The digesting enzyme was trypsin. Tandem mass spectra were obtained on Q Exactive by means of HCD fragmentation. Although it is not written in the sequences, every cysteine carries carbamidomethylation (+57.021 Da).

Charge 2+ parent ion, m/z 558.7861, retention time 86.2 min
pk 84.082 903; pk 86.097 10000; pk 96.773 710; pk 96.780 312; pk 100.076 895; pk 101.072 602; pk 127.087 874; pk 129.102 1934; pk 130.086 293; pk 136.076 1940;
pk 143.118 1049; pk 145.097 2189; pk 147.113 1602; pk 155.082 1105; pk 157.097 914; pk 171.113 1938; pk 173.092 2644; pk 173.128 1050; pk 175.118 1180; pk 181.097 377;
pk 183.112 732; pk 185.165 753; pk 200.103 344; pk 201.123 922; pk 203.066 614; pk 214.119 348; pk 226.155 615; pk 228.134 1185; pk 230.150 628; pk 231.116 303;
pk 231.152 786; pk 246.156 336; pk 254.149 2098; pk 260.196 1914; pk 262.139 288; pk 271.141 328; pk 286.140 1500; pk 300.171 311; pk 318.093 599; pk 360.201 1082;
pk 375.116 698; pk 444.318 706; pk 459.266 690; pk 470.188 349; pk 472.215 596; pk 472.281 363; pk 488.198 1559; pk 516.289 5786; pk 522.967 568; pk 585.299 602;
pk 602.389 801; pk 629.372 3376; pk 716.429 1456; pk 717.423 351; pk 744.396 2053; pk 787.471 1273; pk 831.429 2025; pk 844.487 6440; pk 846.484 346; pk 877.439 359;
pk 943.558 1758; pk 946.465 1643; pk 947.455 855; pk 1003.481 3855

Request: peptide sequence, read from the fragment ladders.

The precursor sits at m/z 558.7861 with charge 2+, so the neutral mass is 1115.558 Da.

y series, read from the C-terminus, beginning at water plus a proton (19.018):
y1 175.118: +156.100 = R
y2 246.156: +71.038 = A
y3 360.201: +114.045 = N
y4 459.266: +99.065 = V
y5 516.289: +57.023 = G
y6 629.372: +113.083 = L/I
y7 744.396: +115.024 = D
y8 831.429: +87.033 = S
y9 946.465: +115.036 = D
y10 1003.481: +57.016 = G
The gap from the last y ion to the whole peptide (MH+) is 113.08, which corresponds to L/I

From a start of one proton (1.007), the b ions read from the N-terminal end:
b2 171.113: +170.106 = possibly A + V, or G + L/I (order not shown)
b3 286.140: +115.027 = D
b5 488.198: +202.058 = possibly A + M, or D + S (order not shown)

This spectrum was matched to LGDSDLGVNAR, which has a computed mass of 1115.557 Da. Telling L from I takes more than these masses.

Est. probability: 0.99
Fragment matches: 86.097 imm L/I, 516.289 y5, 1003.481 y10, 629.372 y6, 744.396 y7, 831.429 y8, 171.113 b2, 129.102 int(GV-CO), 946.465 y9, 488.198 b5, 286.140 b3, 175.118 y1, 360.201 y3, 143.118 a2, 157.097 int(GV), 375.116 int(GDSD), 459.266 y4, 203.066 int(DS), 318.093 int(DSD), 470.188 b5-H2O, 214.119 int(VN), 246.156 y2, 271.141 int(GVN)